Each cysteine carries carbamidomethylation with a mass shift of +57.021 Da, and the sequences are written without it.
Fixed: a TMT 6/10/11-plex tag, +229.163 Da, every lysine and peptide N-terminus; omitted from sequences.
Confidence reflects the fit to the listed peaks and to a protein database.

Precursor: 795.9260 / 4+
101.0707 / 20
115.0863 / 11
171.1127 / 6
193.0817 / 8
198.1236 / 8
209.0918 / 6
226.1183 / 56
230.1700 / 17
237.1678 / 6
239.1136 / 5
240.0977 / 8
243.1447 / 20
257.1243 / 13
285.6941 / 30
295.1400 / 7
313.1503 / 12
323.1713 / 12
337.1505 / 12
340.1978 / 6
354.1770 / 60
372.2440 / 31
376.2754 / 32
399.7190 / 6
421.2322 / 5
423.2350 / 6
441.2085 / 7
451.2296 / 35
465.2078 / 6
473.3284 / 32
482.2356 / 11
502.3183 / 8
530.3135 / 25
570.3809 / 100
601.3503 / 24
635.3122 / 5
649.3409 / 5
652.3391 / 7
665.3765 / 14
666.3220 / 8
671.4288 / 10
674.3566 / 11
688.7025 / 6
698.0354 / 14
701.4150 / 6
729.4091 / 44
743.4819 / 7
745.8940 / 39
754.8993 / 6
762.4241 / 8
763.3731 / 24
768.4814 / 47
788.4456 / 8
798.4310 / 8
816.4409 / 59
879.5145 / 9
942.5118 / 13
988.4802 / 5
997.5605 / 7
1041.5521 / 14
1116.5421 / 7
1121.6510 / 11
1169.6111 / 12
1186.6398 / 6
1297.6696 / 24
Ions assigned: 101.0707 (imm(Q)), 171.1127 (int. VA), 198.1236 (int. PQ-CO), 226.1183 (int. PQ), 230.1700 (tag ion), 237.1678 (y(2) 2+), 257.1243 (int. QQ), 285.6941 (y(3) 2+), 295.1400 (int. QSP-H2O), 313.1503 (int. QSP), 323.1713 (int. QPP), 354.1770 (int. PQQ), 376.2754 (y(1)), 441.2085 (int. QSPQ), 451.2296 (int. QQPP), 473.3284 (y(2)), 482.2356 (int. PQQQ), 502.3183 (a(4)), 530.3135 (b(4)), 570.3809 (y(3)), 601.3503 (b(5)), 635.3122 (int. PPQQPS), 666.3220 (int. PQQPSQ), 671.4288 (y(4)), 701.4150 (a(6)), 729.4091 (b(6)), 768.4814 (y(5)), 788.4456 (a(7)), 798.4310 (b(7)-H2O), 816.4409 (b(7)), 879.5145 (y(6)-NH3), 942.5118 (y(15) 2+), 1041.5521 (b(9)), 1121.6510 (y(8)), 1169.6111 (b(10)), 1297.6696 (b(11))
Candidate sequences:
1. GSGVAQSPQQQPPQQPSQPQQPTPPK, 99%
PTMs: only the fixed ones | Molecular formula: C132[13C]8H224N38[15N]2O44 | Mass error: +0.6 ppm | Intensity explained: 73% | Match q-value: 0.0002 | Protein match: Phosphofurin acidic cluster sorting protein 1 (Pacs1, O88588) | Location: 22-47 | Protein's organism: Rattus norvegicus | Observed mass: 3179.675 Da | Residues the ladder does not order: G1-V4, P8-Q9, P12-Q18, P19-Q21

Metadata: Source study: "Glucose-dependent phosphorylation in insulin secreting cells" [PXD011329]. The specimen is from Rattus norvegicus. Experimental condition: strain: INS-1E; material: cell lysate; medium: Krebs-Ringer bicarbonate HEPES buffer; extract: TiO2 phosphopeptide-enriched; multiplexed conditions: high glucose 16.7 mM and low glucose 2.5 mM at 5, 30 and 60 min. Digest: trypsin. These spectra were measured on LTQ Orbitrap Elite.